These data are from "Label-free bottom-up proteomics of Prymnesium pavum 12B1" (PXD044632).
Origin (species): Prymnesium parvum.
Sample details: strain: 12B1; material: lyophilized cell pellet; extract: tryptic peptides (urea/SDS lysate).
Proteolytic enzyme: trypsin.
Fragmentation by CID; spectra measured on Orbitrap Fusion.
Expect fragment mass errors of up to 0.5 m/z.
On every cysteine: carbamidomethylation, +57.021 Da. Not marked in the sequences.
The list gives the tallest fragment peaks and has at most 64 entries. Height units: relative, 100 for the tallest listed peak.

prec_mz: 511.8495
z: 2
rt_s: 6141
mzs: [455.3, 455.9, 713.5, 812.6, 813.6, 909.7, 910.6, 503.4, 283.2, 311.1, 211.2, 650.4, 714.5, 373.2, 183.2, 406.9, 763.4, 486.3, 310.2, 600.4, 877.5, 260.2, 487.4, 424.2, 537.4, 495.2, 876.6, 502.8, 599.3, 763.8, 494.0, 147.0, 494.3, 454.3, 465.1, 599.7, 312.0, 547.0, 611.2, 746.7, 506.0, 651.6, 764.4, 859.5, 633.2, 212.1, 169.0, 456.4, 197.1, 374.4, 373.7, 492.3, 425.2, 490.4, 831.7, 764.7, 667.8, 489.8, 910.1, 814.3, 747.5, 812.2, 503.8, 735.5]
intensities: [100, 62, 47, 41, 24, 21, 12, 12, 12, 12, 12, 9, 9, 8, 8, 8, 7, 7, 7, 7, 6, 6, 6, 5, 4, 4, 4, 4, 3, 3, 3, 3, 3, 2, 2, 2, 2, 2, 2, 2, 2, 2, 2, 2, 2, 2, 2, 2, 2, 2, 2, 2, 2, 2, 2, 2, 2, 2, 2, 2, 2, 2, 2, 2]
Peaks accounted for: y1 (147.0), y2 (260.2), y3 (373.2), y4 (486.3), y6 (713.5), y7 (812.6), y7(2+) (406.9), y8 (909.7), y8(2+) (455.3), b2 (211.2), b3 (310.2), b4 (424.2), b5 (537.4), b6 (650.4), b7 (763.4), b8 (876.6), b8-NH3 (859.5), a2 (183.2), b4 M+1 (425.2), b6 M+1 (651.6), y6 M+1 (714.5), y7 M+1 (813.6)
Candidate peptides:
1. LPVNLLLLK (99%)
Formula: C50H91N11O11; Theoretical neutral mass: 1021.6900 Da; Precursor mass error: -5.4 ppm; Intensity explained: 62%; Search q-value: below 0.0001; Source protein: Enoyl reductase (ER) domain-containing protein (AB1Y20_000384, A0AB34K8X8); Protein positions: 273-281; Neutral mass: 1021.684 Da